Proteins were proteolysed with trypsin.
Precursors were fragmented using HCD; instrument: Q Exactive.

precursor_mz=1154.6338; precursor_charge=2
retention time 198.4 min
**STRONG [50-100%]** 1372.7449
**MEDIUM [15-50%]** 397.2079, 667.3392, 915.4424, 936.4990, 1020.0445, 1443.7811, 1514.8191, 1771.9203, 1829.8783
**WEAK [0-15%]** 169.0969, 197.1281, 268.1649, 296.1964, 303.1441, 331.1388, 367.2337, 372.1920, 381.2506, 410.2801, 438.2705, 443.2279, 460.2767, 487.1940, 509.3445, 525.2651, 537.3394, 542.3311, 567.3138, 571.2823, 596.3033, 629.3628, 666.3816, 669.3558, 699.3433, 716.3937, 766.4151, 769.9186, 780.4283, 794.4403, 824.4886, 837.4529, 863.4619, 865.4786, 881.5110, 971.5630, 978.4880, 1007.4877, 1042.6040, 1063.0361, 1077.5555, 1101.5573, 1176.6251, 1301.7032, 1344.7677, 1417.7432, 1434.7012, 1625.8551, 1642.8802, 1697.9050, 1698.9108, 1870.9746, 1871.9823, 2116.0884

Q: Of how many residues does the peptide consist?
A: Residues: 23.

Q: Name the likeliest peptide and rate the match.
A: LGVPAVEQAAPVVVDFSSPNIAK
Confidence: 99%

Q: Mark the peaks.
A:
m/z 1372.7449: y13
m/z 1443.7811: y14
m/z 1020.0445: y20^2+
m/z 1514.8191: y15
m/z 1771.9203: y17
m/z 397.2079: int PAVE
m/z 438.2705: b5
m/z 542.3311: y5
m/z 537.3394: b6
m/z 596.3033: int PAVEQA
m/z 865.4786: b9
m/z 525.2651: int PAVEQ
m/z 1642.8802: y16
m/z 1077.5555: y10
m/z 268.1649: int VPA
m/z 978.4880: y9
m/z 863.4619: y8
m/z 1176.6251: y11
m/z 169.0969: int PA
m/z 296.1964: int PVV
m/z 1871.9823: y18 isotope
m/z 197.1281: int VP
m/z 794.4403: b8
m/z 1625.8551: y16-NH3
m/z 367.2337: b4
m/z 629.3628: y6
m/z 716.3937: y7
m/z 509.3445: a6
m/z 1870.9746: y18
m/z 666.3816: b7

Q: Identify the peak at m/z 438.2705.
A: m/z: 438.2705 | Ion: b5 | Description: the first 5 residues (LGVPA), charge 1+